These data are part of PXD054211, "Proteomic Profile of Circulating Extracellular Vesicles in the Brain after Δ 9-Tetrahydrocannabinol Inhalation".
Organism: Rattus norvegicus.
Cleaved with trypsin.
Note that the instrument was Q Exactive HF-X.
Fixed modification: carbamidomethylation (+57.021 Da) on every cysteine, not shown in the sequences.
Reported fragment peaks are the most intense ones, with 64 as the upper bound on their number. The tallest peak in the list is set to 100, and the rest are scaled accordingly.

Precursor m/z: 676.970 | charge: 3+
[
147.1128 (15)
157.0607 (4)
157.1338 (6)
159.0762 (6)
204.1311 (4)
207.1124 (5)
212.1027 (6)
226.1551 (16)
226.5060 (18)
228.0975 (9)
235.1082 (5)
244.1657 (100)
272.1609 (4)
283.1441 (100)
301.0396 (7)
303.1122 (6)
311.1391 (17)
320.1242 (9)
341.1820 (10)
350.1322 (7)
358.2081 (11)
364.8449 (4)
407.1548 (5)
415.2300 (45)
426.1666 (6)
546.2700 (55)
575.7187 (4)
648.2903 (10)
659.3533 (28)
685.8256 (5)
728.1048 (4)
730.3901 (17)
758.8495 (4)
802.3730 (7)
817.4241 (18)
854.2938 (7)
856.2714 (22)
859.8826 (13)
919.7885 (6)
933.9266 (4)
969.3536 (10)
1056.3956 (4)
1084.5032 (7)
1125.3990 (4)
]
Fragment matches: {"147.1128": "y1", "244.1657": "y2", "358.2081": "y3", "415.2300": "y4", "546.2700": "y5", "659.3533": "y6", "730.3901": "y7", "817.4241": "y8", "758.8495": "y15^2", "802.3730": "y16^2", "859.8826": "y17^2", "311.1391": "b2", "426.1666": "b3", "854.2938": "b7", "226.1551": "y2-H2O", "341.1820": "y3-NH3", "283.1441": "a2", "159.0762": "internal SA", "207.1124": "internal SF-CO", "212.1027": "internal NP", "235.1082": "internal SF", "272.1609": "internal SAI", "303.1122": "internal MGN", "350.1322": "internal FDS", "407.1548": "internal DSFG"}
Best match: YFDSFGDLSSASAIMGNPK with a sodium ion in place of a proton (+21.982 Da); the site is not settled
Confidence: strong
Other candidates: none close
Observed mass: 2027.888 Da